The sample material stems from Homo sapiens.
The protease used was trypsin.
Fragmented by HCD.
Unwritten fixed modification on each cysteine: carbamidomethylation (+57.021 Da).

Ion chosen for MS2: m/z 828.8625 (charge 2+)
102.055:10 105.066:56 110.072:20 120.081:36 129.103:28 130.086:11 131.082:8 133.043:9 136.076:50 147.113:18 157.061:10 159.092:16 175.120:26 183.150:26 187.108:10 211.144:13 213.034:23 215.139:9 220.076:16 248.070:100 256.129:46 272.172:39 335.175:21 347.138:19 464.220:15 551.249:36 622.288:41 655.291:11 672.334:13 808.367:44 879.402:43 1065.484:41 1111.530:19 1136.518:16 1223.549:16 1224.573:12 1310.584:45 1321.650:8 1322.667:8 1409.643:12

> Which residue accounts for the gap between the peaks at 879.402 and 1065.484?
Here the gap is 186.082, a match for tryptophan (W) with its residue mass of 186.079.

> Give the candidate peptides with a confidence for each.
SCVSSAWAWASEGMK (confidence 99%)

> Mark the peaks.
m/z 248.07: b(2)
m/z 1310.58: y(12)
m/z 808.37: y(7)
m/z 879.40: y(8)
m/z 1065.48: y(9)
m/z 622.29: y(6)
m/z 551.25: y(5)
m/z 129.10: y(1)-H2O
m/z 335.18: y(3)
m/z 347.14: b(3)
m/z 147.11: y(1)
m/z 1223.55: y(11)
m/z 1136.52: y(10)
m/z 159.09: W immonium
m/z 220.08: a(2)
m/z 464.22: y(4)
m/z 1409.64: y(13)
m/z 130.09: y(1)-NH3
m/z 102.06: E immonium
m/z 187.11: internal VS
m/z 133.04: C(cam) immonium

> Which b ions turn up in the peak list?
b2 and b3.

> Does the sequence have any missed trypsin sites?
The peptide contains none.

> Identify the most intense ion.
m/z 248.070 = b(2); the first 2 residues (SC), charge 1+.